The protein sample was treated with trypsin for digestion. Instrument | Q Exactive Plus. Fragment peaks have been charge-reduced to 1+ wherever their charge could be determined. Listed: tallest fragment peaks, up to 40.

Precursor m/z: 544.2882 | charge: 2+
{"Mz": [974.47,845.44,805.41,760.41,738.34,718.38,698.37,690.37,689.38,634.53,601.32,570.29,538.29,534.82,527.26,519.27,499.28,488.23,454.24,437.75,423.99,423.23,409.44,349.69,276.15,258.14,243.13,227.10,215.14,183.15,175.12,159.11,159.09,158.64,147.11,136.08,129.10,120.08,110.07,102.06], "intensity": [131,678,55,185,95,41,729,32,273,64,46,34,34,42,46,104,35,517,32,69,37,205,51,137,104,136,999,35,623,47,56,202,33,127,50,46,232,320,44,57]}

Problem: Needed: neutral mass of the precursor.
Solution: A neutral mass of 1086.562 Da follows from (m/z − 1.00728) × 2.

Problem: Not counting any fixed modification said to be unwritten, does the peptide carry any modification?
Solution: No.

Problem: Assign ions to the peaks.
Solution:
y1 +K: 147.11
y2 +E: 276.15
y4 +PD: 488.23
y5 +L: 601.32
y6 +P: 698.37
y6^2: 349.69
y7 +F: 845.44
y7^2: 423.23
y8 +E: 974.47
b2 +IE: 243.13
y1-H2O: 129.10
y2-H2O: 258.14
a2: 215.14
immonium E: 102.06
immonium F: 120.08

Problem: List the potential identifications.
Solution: IEFPLPDEK (secure)

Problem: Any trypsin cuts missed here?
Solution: No, none.

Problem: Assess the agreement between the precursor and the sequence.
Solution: The error is +1.9 ppm relative to the theoretical m/z of 544.2871.